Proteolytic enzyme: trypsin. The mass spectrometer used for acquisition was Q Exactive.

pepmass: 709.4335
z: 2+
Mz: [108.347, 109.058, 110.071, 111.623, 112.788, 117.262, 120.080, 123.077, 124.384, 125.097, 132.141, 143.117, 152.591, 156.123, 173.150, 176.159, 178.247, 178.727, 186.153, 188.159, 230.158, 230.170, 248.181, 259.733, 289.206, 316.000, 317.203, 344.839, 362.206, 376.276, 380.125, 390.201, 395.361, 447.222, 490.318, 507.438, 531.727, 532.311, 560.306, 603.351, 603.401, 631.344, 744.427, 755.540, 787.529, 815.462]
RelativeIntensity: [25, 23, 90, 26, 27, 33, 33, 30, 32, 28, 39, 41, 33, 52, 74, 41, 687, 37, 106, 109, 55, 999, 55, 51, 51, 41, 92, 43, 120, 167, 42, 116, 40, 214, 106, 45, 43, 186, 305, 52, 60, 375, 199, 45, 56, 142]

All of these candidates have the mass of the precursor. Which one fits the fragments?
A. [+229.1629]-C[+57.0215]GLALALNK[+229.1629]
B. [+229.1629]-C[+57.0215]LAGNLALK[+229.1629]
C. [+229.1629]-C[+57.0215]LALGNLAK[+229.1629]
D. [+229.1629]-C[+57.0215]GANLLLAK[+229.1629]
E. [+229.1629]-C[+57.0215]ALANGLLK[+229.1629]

Option A, [+229.1629]-C[+57.0215]GLALALNK[+229.1629]. Per candidate, the matched b and y ions number 10 for A, 4 for B, 3 for C, 3 for D and 2 for E.

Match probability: 0.99
Peak labels: 376.276 -> y1 | 490.318 -> y2 | 603.401 -> y3 | 787.529 -> y5 | 390.201 -> b1 | 447.222 -> b2 | 560.306 -> b3 | 631.344 -> b4 | 744.427 -> b5 | 815.462 -> b6 | 362.206 -> a1 | 532.311 -> a3 | 603.351 -> a4 | 230.170 -> tag ion